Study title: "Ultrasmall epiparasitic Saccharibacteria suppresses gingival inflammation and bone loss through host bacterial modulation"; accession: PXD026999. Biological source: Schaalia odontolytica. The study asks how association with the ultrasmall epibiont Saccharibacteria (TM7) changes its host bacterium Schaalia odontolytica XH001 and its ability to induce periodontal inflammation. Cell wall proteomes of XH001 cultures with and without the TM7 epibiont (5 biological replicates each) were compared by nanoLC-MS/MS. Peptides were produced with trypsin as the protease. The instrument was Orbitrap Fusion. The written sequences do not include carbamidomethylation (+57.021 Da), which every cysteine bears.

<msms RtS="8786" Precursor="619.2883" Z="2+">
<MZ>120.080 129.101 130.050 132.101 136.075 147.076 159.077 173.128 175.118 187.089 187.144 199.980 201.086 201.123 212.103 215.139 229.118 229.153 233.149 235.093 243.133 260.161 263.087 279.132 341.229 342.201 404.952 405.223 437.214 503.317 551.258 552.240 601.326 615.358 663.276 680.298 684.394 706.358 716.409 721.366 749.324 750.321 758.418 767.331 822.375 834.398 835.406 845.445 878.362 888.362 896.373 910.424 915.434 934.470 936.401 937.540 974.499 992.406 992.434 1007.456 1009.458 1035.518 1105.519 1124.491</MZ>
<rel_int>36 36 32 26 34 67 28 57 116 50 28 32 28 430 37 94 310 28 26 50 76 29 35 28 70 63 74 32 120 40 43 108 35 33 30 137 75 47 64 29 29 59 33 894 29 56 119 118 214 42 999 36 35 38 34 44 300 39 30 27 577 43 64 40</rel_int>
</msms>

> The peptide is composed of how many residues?
10 residues in total.

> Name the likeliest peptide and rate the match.
DLLESQDFDR
Reliability: 0.99

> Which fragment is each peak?
120.080 is Imm-F, 175.118 is y(1)+, 201.123 is a(2)+, 215.139 is internal LE-CO, 229.118 is b(2)+, 243.133 is internal LE, 342.201 is b(3)+, 437.214 is y(3)+, 552.240 is y(4)+, 663.276 is y(5)-NH3+, 680.298 is y(5)+, 749.324 is y(6)-H2O+, 767.331 is y(6)+, 878.362 is y(7)-H2O+, 896.373 is y(7)+, 992.434 is y(8)-NH3+, 1009.458 is y(8)+, 1105.519 is y(9)-NH3+

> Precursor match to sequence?
With a calculated m/z of 619.2884, the error comes to -0.2 ppm.

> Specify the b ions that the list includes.
b2 and b3.

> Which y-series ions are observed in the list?
y1, y3, y4, y5, y6, y7 and y8.